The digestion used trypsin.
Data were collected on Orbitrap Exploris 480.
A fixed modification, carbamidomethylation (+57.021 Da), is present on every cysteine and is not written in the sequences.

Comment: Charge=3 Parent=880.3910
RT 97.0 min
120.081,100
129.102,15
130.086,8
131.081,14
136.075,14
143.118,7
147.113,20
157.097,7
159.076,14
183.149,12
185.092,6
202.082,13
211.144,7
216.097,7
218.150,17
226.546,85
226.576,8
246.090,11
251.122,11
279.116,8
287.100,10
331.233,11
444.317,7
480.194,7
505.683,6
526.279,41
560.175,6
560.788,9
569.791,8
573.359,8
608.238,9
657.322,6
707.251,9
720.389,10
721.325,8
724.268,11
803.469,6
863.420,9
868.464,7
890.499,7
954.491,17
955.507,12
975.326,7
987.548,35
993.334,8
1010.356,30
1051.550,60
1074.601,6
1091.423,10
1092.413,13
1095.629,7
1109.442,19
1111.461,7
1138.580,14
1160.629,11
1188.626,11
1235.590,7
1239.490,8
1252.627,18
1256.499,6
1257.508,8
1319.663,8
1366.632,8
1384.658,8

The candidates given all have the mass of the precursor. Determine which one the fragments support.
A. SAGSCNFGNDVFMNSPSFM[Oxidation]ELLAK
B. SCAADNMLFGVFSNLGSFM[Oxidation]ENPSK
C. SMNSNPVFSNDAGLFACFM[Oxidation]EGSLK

A, SAGSCNFGNDVFMNSPSFM[Oxidation]ELLAK. Match counts for b and y ions: 18 for A, 2 for B and 1 for C.

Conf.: firm
Peak labels: 147.113 [y1] | 218.150 [y2] | 331.233 [y3] | 444.317 [y4] | 573.359 [y5] | 720.389 [y6] | 954.491 [y8] | 1051.550 [y9] | 526.279 [y9^2] | 1138.580 [y10] | 569.791 [y10^2] | 1252.627 [y11] | 159.076 [b2] | 216.097 [b3] | 724.268 [b7] | 1010.356 [b10] | 1109.442 [b11] | 1256.499 [b12] | 129.102 [y1-H2O] | 130.086 [y1-NH3] | 803.469 [y7-CH4SO] | 890.499 [y8-CH4SO] | 987.548 [y9-CH4SO] | 560.788 [y10-H2O^2] | 1188.626 [y11-CH4SO] | 1235.590 [y11-NH3] | 1319.663 [y12-CH4SO] | 1366.632 [y12-NH3] | 560.175 [b6-NH3] | 707.251 [b7-NH3] | 993.334 [b10-NH3] | 1091.423 [b11-H2O] | 1092.413 [b11-NH3] | 1239.490 [b12-NH3] | 131.081 [a2] | 157.097 [SP-CO internal] | 185.092 [SP internal] | 202.082 [NS internal] | 246.090 [MN internal] | 251.122 [FM-CO internal] | 279.116 [FM internal] | 287.100 [GND internal] | 608.238 [PSFM[Oxidation]E internal] | 721.325 [PSFM[Oxidation]EL internal] | 120.081 [imm F] | 1257.508 [b12+i]